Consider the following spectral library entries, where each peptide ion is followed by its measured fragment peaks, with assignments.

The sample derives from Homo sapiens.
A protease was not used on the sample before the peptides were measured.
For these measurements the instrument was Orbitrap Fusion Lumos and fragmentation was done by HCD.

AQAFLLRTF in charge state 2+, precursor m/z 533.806
867.5084(1000) [y7],796.4712(467) [y6],200.1029(393) [b2],649.4031(288) [y5],183.0763(194) [b2-NH3],
536.3190(175) [y4],271.1398(168) [b3],120.0808(117) [imm F],978.5405(111) [y8-NH3],423.2352(93) [y3],
110.0713(62),166.0861(58) [y1],489.2822(49) [y8-H2O++],166.0496(43),498.9515(43),
480.9415(42),129.1022(40),764.4437(33),235.1186(33),746.4351(33),
136.0755(32),482.9201(30),725.4910(29),800.4792(27) [b7],525.2938(27) [precursor-NH3++],
524.7925(26),173.1284(25),332.1968(25) [AFL internal],303.1449(25),186.0873(25),
685.4000(25),201.1233(24),172.1081(22) [a2],832.4719(22),191.1179(21) [AF-CO internal],
233.1651(21) [FL-CO internal],929.5223(21),768.4023(21),219.1126(20) [AF internal],601.3831(20),
182.0811(19),243.1340(19),390.2130(19) [a4],639.3615(19),254.1134(19) [b3-NH3],
267.1343(19) [y2],132.1019(18),702.4326(18),133.0858(18),325.7222(17),
155.0813(17),418.2090(17) [b4],787.4276(17),244.1656(17),736.4496(16),
373.1879(16),516.2852(16),479.9441(16),187.1077(16),283.1433(16),
187.1441(16),465.2650(15),261.1601(15) [FL internal],432.7838(15)
Confidence: very strong, 99%